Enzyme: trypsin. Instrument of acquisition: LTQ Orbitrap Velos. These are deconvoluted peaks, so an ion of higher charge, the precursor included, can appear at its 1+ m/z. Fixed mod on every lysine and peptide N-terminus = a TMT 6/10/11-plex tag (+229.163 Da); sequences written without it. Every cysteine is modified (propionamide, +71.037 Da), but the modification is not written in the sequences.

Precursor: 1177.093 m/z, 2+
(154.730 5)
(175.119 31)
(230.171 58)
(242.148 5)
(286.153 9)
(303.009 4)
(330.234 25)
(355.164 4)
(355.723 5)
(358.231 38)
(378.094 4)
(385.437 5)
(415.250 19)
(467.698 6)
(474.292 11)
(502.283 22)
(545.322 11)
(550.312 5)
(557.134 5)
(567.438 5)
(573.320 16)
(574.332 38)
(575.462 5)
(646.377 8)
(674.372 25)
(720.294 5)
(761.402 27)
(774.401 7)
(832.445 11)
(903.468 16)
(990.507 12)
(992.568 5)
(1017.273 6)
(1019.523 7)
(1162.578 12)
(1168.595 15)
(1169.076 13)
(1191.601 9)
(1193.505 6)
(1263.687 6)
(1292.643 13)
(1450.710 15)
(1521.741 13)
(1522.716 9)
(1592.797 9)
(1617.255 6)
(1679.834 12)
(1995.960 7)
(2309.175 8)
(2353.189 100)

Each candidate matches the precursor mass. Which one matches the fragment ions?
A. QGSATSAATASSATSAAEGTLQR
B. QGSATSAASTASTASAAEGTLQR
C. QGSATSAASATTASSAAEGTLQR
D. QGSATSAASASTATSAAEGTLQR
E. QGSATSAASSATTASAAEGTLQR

It's C: QGSATSAASATTASSAAEGTLQR. Matched fragment ions of the b and y series: 18 for A, 19 for B, 21 for C, 18 for D and 17 for E.

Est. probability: 99%
Assignments:
ion	m/z
y1	175.12
intact tag	230.17
internal-LQ	242.15
y2-NH3	286.15
a1	330.23
b1	358.23
b2	415.25
a3	474.29
b3	502.28
a4	545.32
b4	573.32
y5	574.33
a5	646.38
b5	674.37
b6	761.40
y7	774.40
b7	832.45
b8	903.47
b9	990.51
y10	1019.52
b11	1162.58
precursor-NH3^2	1168.60
y12	1191.60
y13	1292.64
y15	1450.71
y16	1521.74
y17	1592.80
y18	1679.83
y22	1995.96
precursor	2353.19